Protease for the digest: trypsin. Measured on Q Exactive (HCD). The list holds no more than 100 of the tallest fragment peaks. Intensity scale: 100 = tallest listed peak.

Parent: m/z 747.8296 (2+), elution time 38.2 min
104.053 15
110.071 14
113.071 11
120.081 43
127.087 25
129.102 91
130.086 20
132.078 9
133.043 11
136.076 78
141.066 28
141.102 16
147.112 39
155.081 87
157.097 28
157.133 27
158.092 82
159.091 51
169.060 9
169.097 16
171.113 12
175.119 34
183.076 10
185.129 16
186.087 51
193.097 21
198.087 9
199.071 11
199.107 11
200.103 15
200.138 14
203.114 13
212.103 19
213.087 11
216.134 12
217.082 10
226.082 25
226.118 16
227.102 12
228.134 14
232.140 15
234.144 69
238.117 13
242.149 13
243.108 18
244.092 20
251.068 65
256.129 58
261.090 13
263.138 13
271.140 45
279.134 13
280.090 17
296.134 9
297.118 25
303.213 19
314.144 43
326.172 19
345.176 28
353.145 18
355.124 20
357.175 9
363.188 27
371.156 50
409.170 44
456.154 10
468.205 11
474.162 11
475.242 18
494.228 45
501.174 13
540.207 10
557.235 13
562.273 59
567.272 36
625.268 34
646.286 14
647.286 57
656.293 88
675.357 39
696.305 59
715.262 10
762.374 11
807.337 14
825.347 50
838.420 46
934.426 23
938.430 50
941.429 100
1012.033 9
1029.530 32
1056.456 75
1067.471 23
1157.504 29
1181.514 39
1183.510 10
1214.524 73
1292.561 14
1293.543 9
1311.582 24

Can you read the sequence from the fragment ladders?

The precursor at m/z 747.8296, charge 2+, has a neutral mass of 1493.645 Da.

y series, C-terminal end first, starting from the mass of water plus a proton (19.018):
y1 147.112: +128.094 = K
y2 234.144: +87.032 = S
y3 363.188: +129.044 = E
y4 494.228: +131.040 = M
y5 625.268: +131.040 = M
y6 696.305: +71.037 = A
y7 825.347: +129.042 = E
y8 938.430: +113.083 = L/I
y9 1067.471: +129.041 = E
y10 1181.514: +114.043 = N
Difference between MH+ and the last y ion: 313.14 = a gap, not read here

From the N-terminus, the b series, with one proton (1.007) as its origin:
b2 186.087: +185.080 = tentatively A + N, or G + Q, order unknown
b3 314.144: +128.057 = Q
b5 557.235: +243.091 = tentatively D + Q, or E + N, or G + W, order unknown

The steps fix <gap 185.080>QNELEAMMESK, where a mass stands for residues that they leave open. Each L may be isoleucine.

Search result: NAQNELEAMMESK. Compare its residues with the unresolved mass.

- NA: calculated 185.080, observed 185.080
Calculated mass 1493.649 Da; observed 1493.645 Da.

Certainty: 99%
Marked peaks: 147.112 [y1], 234.144 [y2], 363.188 [y3], 494.228 [y4], 625.268 [y5], 696.305 [y6], 825.347 [y7], 938.430 [y8], 1067.471 [y9], 1181.514 [y10], 186.087 [b2], 314.144 [b3], 557.235 [b5], 129.102 [y1-H2O], 130.086 [y1-NH3], 216.134 [y2-H2O], 345.176 [y3-H2O], 807.337 [y7-H2O], 646.286 [y11-H2O 2+], 169.060 [b2-NH3], 296.134 [b3-H2O], 297.118 [b3-NH3], 540.207 [b5-NH3], 158.092 [a2], 357.175 [internal NEL], 104.053 [imm M]